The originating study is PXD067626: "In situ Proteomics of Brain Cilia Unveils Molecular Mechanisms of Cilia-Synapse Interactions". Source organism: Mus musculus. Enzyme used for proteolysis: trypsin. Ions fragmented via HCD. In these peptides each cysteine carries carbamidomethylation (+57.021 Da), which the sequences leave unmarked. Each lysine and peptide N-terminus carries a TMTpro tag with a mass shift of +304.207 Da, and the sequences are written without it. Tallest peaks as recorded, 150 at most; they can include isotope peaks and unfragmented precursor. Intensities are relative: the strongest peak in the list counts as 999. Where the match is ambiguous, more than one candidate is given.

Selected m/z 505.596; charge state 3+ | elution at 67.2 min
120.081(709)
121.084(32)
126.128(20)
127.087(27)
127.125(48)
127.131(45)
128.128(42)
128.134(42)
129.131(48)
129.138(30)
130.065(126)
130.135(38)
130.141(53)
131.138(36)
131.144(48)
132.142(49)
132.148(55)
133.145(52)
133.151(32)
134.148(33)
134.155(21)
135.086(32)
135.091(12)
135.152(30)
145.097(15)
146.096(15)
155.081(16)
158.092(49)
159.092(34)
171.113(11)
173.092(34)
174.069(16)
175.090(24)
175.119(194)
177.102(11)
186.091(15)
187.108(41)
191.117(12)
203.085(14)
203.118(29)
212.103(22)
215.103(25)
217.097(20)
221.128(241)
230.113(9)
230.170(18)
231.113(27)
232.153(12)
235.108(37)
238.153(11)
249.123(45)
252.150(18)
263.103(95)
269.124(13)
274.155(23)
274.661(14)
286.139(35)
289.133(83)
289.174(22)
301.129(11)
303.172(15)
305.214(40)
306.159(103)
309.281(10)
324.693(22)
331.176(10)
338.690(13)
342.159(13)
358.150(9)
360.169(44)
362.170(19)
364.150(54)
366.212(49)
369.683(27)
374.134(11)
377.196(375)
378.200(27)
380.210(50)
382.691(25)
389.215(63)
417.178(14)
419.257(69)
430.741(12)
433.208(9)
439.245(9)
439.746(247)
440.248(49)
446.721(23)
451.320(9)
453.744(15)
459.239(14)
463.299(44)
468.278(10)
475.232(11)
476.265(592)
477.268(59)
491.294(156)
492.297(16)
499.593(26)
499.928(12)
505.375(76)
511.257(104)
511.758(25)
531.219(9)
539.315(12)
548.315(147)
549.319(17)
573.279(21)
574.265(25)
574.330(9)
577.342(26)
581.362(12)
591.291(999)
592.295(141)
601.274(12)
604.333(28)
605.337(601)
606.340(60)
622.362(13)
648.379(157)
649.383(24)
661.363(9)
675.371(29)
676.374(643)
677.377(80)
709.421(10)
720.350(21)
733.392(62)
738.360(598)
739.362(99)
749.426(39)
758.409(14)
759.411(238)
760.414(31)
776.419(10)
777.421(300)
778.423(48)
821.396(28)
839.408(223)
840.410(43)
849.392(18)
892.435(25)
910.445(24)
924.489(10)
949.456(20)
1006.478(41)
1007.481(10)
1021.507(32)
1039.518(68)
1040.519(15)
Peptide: WGGATFDVAMR, probability 99%
Share of listed intensity explained: 85%
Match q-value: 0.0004
Measured neutral mass: 1513.766 Da
Order taken from the database: none
Labelled peaks: 591.291 -> y5 | 120.081 -> immonium F | 676.374 -> b4 | 605.337 -> b3 | 738.360 -> y6 | 476.265 -> y4 | 377.196 -> y3 | 777.421 -> b5 | 221.128 -> TF-CO internal | 759.411 -> b5-H2O | 839.408 -> y7 | 175.119 -> y1 | 648.379 -> a4 | 491.294 -> b1 | 548.315 -> b2 | 592.295 -> y5 13C | 306.159 -> y2 | 739.362 -> y6 13C | 263.103 -> FD internal | 289.133 -> y2-NH3 | 677.377 -> b4 13C | 1039.518 -> b7 | 606.340 -> b3 13C | 477.268 -> y4 13C | 132.148 -> tag reporter | 364.150 -> TFD internal | 130.141 -> tag reporter | 133.145 -> tag reporter | 132.142 -> tag reporter | 158.092 -> y1-NH3 | 127.125 -> tag reporter | 778.423 -> b5 13C | 131.144 -> tag reporter | 129.131 -> tag reporter | 127.131 -> tag reporter | 249.123 -> TF internal | 360.169 -> y3-NH3 | 463.299 -> a1 | 840.410 -> y7 13C | 128.128 -> tag reporter | 128.134 -> tag reporter | 187.108 -> DV-CO internal | 1006.478 -> y10-H2O | 305.214 -> intact tag | 749.426 -> a5 | 130.135 -> tag reporter | 235.108 -> FD-CO internal | 131.138 -> tag reporter | 286.139 -> DVA internal | 159.092 -> immonium W | 173.092 -> AT internal | 134.148 -> tag reporter | 121.084 -> immonium F 13C | 1021.507 -> b7-H2O | 133.151 -> tag reporter | 760.414 -> b5-H2O 13C | 135.152 -> tag reporter | 129.138 -> tag reporter | 821.396 -> y7-H2O | 231.113 -> TF-H2O internal | 369.683 -> y6^2 | 378.200 -> y3 13C | 577.342 -> a3 | 499.593 -> prec-H2O^3 | 574.265 -> y5-NH3 | 215.103 -> DV internal | 892.435 -> y8-H2O | 649.383 -> a4 13C | 910.445 -> y8 | 175.090 -> AM-CO internal | 446.721 -> y8-H2O^2 | 212.103 -> GAT-H2O internal | 720.350 -> y6-H2O | 134.155 -> tag reporter | 573.279 -> y5-H2O | 126.128 -> tag reporter | 949.456 -> y9-H2O | 362.170 -> FDV internal | 549.319 -> b2 13C | 155.081 -> AT-H2O internal | 492.297 -> b1 13C | 1040.519 -> b7 13C | 145.097 -> AT-CO internal | 203.085 -> AM internal | 417.178 -> DVAM internal | 459.239 -> y4-NH3 | 499.928 -> prec-H2O^3 13C | 171.113 -> VA internal | 475.232 -> y9-H2O^2 | 924.489 -> b6 | 1007.481 -> y10-H2O 13C | 230.113 -> GAT internal | 433.208 -> FDVA internal